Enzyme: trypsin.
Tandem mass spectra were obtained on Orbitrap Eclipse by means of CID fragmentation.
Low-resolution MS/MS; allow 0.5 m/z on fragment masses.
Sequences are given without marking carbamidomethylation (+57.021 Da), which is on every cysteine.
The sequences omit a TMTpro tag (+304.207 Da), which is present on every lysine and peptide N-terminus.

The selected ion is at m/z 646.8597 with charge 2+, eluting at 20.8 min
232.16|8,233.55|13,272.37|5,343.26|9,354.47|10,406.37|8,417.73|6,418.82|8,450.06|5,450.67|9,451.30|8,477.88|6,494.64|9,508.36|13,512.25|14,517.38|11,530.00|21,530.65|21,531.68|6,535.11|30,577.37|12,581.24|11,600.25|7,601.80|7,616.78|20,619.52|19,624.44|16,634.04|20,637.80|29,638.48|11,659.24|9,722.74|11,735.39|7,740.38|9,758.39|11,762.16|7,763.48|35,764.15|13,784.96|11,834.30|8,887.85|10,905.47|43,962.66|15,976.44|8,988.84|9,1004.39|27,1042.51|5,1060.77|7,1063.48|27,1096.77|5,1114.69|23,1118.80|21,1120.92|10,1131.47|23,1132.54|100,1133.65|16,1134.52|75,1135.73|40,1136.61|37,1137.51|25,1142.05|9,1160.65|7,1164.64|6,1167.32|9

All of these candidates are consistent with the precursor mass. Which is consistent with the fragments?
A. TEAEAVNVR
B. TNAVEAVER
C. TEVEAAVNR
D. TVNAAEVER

Pick C, TEVEAAVNR. b and y ions matched in the spectrum: 7 for A, 3 for B, 12 for C and 4 for D.

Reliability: firm
Fragment assignments: b_1 = 406.37, b_2-18 = 517.38, y_5 = 530.00, b_2 = 535.11, parent-18(2+) = 637.80, y_6 = 659.24, a_4 = 735.39, y_7-18 = 740.38, y_7 = 758.39, b_4 = 763.48, b_5 = 834.30, b_6 = 905.47, a_7 = 976.44, b_7 = 1004.39